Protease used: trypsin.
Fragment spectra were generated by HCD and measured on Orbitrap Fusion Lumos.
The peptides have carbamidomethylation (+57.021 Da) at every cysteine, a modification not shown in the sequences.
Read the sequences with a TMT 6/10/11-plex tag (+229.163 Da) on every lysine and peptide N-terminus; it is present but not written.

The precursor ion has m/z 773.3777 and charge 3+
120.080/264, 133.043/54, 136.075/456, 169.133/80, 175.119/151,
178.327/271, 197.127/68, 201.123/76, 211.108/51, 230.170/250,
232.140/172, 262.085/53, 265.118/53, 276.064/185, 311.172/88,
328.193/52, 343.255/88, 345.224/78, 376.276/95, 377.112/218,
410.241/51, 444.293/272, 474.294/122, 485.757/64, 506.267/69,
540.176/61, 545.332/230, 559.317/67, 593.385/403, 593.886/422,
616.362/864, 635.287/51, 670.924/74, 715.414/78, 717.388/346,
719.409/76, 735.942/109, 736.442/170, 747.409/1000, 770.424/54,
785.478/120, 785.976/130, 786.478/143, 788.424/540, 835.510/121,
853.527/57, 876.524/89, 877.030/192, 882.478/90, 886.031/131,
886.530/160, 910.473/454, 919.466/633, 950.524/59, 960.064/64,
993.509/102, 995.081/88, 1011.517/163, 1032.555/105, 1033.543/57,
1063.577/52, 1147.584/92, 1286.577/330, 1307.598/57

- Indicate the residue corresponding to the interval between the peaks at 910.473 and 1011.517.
  They sit 101.044 apart, and that matches threonine (T) (residue mass 101.048).

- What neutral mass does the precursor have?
  2317.111 Da, found by subtracting 1.00728 from the m/z and multiplying the difference by 3.

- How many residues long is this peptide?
  Its length is 19 residues.

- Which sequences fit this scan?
  * LMAAMYTCDIMATGDVLGR (prob. 0.99)

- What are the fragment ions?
  133.04	immonium C(cam)
136.08	immonium Y
175.12	y1+
230.17	tag ion
232.14	y2+
262.09	int(TC)
265.12	int(YT)
276.06	int(CD)
328.19	y3-NH3+
343.26	b1+
345.22	y3+
377.11	int(TCD)
444.29	y4+
474.29	b2+
540.18	int(YTCD)
545.33	b3+
559.32	y5+
717.39	y7+
719.41	a5+
747.41	b5+
788.42	y8+
882.48	a6+
910.47	b6+
919.47	y9+
993.51	b7-H2O+
1011.52	b7+
1032.56	y10+
1147.58	y11+
1286.58	b9+
1307.60	y12+